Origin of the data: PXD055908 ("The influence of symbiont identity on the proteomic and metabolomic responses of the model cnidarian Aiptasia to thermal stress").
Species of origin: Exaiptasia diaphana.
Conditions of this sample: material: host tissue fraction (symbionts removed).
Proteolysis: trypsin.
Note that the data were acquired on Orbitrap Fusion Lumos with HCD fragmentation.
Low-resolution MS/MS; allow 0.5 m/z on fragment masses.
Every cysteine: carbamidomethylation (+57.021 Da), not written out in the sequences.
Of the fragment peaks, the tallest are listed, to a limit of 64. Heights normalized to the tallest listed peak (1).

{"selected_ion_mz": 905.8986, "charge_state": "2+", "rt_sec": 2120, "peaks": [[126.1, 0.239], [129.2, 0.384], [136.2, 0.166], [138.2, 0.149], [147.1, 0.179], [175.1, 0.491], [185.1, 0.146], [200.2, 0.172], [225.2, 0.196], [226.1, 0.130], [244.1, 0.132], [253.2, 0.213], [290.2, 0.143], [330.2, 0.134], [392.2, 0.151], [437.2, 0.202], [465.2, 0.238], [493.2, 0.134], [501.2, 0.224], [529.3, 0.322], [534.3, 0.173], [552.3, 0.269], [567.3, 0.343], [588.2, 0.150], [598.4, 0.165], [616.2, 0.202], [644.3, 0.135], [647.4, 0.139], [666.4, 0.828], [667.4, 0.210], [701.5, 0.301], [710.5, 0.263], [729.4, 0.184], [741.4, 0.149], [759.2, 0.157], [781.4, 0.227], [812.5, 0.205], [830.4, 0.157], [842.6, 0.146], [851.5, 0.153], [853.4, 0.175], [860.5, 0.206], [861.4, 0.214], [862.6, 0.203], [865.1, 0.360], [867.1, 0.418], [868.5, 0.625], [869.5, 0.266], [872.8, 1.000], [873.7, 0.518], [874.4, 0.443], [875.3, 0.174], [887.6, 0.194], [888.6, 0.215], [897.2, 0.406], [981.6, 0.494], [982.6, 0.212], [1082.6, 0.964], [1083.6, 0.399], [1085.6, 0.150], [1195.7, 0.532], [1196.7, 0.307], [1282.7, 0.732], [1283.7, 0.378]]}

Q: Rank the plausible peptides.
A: {"M(+15.99)EDHSLTISDVGYGDR": "99%"}

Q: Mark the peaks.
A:
- 1082.6: y10
- 666.4: y6
- 1282.7: y12
- 868.5: y8
- 1195.7: y11
- 981.6: y9
- 175.1: y1
- 897.2: prec-H2O^2
- 1083.6: y10 iso1
- 1283.7: y12 iso1
- 567.3: y5
- 529.3: b4
- 1196.7: y11 iso1
- 869.5: y8 iso1
- 710.5: y13^2
- 781.4: y7
- 501.2: a4
- 982.6: y9 iso1
- 667.4: y6 iso1
- 812.5: b7-H2O
- 616.2: b5
- 729.4: b6
- 136.2: imm Y
- 598.4: y11^2 or b5-H2O
- 830.4: b7
- 392.2: b3
- 588.2: a5
- 290.2: y2
- 493.2: y4-NH3
- 330.2: y3-NH3

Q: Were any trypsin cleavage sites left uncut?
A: No.

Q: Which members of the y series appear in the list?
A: y1, y2, y5, y6, y7, y8, y9, y10, y11, y12 and y13.

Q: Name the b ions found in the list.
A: b3, b4, b5, b6 and b7.